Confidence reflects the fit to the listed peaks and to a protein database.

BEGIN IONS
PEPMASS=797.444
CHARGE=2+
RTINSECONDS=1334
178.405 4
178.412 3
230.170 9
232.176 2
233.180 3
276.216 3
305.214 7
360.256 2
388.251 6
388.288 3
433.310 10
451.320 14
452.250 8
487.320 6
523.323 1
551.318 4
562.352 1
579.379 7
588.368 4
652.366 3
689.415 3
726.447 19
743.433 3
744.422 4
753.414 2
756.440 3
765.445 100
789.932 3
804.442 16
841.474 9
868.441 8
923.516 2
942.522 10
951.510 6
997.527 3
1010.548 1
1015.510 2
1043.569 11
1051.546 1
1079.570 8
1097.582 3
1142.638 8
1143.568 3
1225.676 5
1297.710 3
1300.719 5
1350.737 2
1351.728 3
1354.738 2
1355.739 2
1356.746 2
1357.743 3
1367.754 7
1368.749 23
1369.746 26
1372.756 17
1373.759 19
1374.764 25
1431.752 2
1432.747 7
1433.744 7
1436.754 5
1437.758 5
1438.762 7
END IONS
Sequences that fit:
- [TMTpro]-M[Oxidation]VTTDFQK[TMTpro]: high
Modifications: a TMTpro tag on the N-terminus, oxidation on M1 and a TMTpro tag on K8 | Theoretical neutral mass: 1592.8729 Da | Explained intensity: 54% | Bonds covered: 7 of 7 | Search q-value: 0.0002 | Source protein: Proteasome subunit beta type-3 (PSMB3, P49720) | Position in protein: 34-41 | Protein's organism: Homo sapiens | Precursor neutral mass: 1592.873 Da | Specificity: one end was not made by the enzyme | Residues the ladder does not order: none
Matched peaks: 305.214: cleaved tag, 433.310: y1-H2O+, 451.320: y1+, 452.250: b1+, 487.320: b2-CH4SO+, 523.323: a2+, 551.318: b2+, 562.352: y2-NH3+, 579.379: y2+, 588.368: b3-CH4SO+, 652.366: b3+, 689.415: b4-CH4SO+, 726.447: y3+, 753.414: b4+, 765.445: p-CH4SO++, 804.442: b5-CH4SO+, 841.474: y4+, 868.441: b5+, 942.522: y5+, 951.510: b6-CH4SO+, 1015.510: b6+, 1043.569: y6+, 1079.570: b7-CH4SO+, 1142.638: y7+, 1143.568: b7+

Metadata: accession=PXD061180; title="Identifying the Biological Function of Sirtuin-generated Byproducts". In terms of species, the sample is from Homo sapiens. The sample: strain: HCT116; material: cell lysate; extract: soluble fraction after 48-58 °C heat gradient; multiplexed treatments: water control, O-acetyl-ADP-ribose, ADP-ribose, nicotinamide, NAD, AMP (1 mM each). The proteins had been digested by trypsin. The instrument in this experiment was Orbitrap Fusion Lumos; ions were fragmented by HCD.